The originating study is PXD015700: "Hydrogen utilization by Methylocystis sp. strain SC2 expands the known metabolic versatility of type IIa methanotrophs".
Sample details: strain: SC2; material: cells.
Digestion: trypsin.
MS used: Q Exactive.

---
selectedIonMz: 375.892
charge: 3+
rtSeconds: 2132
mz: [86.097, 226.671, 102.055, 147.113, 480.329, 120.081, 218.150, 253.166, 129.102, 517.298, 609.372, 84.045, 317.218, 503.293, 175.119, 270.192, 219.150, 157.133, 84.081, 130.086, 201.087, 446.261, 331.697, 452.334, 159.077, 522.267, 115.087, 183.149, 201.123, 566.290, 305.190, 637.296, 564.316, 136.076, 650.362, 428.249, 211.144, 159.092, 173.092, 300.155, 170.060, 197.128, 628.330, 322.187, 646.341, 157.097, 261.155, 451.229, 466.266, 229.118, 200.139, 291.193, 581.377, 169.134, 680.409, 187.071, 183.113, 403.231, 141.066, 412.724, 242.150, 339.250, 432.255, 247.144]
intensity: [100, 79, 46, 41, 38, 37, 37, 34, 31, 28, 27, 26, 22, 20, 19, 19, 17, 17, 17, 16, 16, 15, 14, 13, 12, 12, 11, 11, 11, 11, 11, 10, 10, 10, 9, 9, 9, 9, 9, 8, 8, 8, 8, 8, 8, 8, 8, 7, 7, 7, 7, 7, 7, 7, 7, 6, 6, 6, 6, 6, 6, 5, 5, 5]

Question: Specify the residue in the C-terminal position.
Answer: Lysine, K.

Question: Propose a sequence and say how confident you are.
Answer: LRPLEAEVAK
Assignment confidence: 99%

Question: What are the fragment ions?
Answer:
86.097 → L/I immonium
102.055 → E immonium
147.113 → y1+
480.329 → b4+
218.150 → y2+
253.166 → b2-NH3+
129.102 → y1-H2O+
517.298 → y5+
609.372 → b5+
84.045 → E-H2O immonium
317.218 → y3+
175.119 → b3-H2O++
270.192 → b2+
84.081 → K-NH3 immonium
130.086 → y1-NH3+
201.087 → int. EA
446.261 → y4+
452.334 → a4+
183.149 → int. PL-CO
201.123 → y2-NH3+
305.190 → b5++
428.249 → y4-H2O+
211.144 → int. PL
173.092 → int. EA-CO
300.155 → int. AEV
628.330 → y6-H2O+
646.341 → y6+
229.118 → int. EV
200.139 → y2-H2O+
581.377 → a5+
680.409 → b6+
339.250 → a3+

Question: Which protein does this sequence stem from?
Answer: Carbohydrate porin (EHO51_05300, A0A3G8M2K4, Methylocystis rosea), residues 51 to 60; it is shared, with other genes numbering 2.

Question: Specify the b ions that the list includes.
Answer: b2, b4, b5 and b6.

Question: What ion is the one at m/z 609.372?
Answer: Peak m/z 609.372 -> b5+: the first 5 residues (LRPLE), charge 1+.